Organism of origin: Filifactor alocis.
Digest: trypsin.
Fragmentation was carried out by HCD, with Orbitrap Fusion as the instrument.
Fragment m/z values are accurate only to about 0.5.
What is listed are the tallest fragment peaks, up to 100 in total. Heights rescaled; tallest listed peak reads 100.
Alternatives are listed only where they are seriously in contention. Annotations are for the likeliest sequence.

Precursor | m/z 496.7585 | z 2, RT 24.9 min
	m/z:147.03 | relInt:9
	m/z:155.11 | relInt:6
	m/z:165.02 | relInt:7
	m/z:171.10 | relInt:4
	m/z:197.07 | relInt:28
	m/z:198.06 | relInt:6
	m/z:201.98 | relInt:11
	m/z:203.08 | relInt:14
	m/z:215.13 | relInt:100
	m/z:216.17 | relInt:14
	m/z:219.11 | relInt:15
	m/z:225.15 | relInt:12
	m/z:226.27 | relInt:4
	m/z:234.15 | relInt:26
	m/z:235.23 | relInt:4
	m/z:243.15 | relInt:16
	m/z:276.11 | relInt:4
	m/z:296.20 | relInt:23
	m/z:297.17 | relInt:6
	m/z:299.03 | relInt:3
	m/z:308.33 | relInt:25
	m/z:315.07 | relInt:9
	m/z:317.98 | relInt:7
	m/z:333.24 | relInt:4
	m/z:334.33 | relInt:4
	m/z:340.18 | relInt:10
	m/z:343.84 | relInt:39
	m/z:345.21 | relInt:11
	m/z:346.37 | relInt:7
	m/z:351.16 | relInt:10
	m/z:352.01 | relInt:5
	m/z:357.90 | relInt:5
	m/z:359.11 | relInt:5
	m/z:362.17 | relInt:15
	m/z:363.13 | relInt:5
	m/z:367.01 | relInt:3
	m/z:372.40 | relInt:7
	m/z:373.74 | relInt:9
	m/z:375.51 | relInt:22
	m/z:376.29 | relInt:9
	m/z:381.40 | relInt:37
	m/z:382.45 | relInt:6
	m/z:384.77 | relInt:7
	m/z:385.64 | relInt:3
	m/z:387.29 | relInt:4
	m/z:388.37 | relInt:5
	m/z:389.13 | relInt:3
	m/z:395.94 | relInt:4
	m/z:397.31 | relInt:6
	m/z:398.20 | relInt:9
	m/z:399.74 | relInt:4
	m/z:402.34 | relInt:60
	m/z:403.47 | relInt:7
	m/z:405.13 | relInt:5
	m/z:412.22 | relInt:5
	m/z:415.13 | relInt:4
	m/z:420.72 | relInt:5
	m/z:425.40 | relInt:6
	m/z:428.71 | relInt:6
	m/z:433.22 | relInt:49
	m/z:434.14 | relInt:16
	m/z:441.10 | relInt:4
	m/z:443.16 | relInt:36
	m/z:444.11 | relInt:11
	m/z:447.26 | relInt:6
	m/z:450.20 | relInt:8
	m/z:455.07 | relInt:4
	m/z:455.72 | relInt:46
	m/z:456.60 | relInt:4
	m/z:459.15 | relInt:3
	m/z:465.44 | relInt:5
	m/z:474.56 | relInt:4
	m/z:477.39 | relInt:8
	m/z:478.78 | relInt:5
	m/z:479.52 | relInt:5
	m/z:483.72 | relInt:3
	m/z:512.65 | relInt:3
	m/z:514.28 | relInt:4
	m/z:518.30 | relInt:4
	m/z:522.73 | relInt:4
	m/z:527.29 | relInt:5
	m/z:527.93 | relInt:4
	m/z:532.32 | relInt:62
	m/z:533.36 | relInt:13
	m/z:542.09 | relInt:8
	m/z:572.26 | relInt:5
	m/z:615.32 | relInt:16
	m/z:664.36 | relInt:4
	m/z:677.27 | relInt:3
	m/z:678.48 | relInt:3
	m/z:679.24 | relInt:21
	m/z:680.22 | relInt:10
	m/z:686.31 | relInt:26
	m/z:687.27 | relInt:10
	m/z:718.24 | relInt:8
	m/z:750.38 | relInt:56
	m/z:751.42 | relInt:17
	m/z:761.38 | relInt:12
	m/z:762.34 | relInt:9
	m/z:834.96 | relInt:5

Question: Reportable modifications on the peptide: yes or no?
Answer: Yes, the peptide has oxidation on M4.

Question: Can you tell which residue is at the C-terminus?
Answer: Lysine, symbol K.

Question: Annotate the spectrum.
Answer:
147.03  y1
215.13  a2
225.15  b2-H2O
234.15  y2
243.15  b2
296.20  b3-H2O
340.18  y6^2
345.21  y3-NH3
362.17  y3
363.13  y3 13C
433.22  y4
434.14  y4 13C
443.16  b4-H2O
444.11  b4-H2O 13C
514.28  y5-H2O
532.32  y5
533.36  y5 13C
679.24  y6
680.22  y6 13C
750.38  y7
751.42  y7 13C

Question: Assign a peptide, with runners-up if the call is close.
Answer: EIAM[Oxidation]VAQSK (very high, 99%)

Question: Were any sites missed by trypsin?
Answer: Zero.

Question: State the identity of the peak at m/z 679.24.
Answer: m/z 679.24 is identified as y6, representing the last 6 residues (MVAQSK), charge 1+.

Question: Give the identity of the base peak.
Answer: The peak at m/z 215.13 is the ion a2, which here means the first 2 residues (EI), charge 1+, minus CO.